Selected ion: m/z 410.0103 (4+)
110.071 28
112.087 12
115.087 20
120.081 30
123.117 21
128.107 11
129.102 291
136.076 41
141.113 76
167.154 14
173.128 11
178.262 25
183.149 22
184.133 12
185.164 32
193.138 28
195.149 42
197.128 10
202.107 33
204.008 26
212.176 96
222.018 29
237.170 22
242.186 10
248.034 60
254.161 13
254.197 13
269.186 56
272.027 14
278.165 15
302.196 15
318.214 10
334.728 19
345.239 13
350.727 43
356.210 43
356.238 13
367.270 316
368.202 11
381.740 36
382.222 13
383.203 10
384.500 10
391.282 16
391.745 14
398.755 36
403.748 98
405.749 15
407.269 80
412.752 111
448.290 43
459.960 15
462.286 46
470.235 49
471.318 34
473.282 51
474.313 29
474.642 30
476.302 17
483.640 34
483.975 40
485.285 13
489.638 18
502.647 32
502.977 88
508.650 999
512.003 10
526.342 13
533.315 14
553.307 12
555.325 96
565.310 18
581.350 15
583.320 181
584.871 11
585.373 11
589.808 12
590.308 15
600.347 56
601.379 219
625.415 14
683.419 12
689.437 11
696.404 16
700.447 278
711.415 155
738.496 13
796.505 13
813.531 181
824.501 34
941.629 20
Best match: IPRESIKLVKRLGAG
Certainty: confident, 99%
Modified residues: none
Precursor mass error: -1.7 ppm
Cleavages seen: 8 of 14
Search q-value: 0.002
Protein's organism: Homo sapiens
Residues whose order the peaks leave open: R3-S5, R11-G15
Matched peaks: 112.087 imm R-NH3, 183.149 a2, 242.186 internal IK, 254.161 internal PR, 350.727 y7++, 381.740 y14++++, 383.203 internal PRE, 398.755 y8-NH3++, 403.748 b7-H2O++, 407.269 y8++, 412.752 b7++, 470.235 internal PRES, 471.318 y9++, 473.282 y5, 476.302 y13+++, 508.650 y14+++, 555.325 a5, 565.310 b5-H2O, 583.320 b5, 601.379 y6, 683.419 y7-NH3, 696.404 b6, 700.447 y7, 711.415 internal PRESIK, 796.505 y8-NH3, 813.531 y8, 824.501 b7, 941.629 y9

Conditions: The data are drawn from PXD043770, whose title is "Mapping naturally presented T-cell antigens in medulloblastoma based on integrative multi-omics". Taxonomy: Homo sapiens. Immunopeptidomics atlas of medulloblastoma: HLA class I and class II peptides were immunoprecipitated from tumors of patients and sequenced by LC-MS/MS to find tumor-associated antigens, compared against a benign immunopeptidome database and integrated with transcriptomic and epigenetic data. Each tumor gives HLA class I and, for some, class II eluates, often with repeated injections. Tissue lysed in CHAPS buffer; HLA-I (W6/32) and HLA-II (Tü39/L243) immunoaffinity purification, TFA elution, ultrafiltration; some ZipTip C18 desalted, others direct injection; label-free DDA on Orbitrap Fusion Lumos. Experimental condition: material: brain tumor tissue; clinical group: medulloblastoma; extract: HLA class II immunoprecipitation (Tü39 and L243). Protease treatment was omitted before the peptides were measured. Fragment spectra were generated by HCD and measured on Orbitrap Fusion Lumos.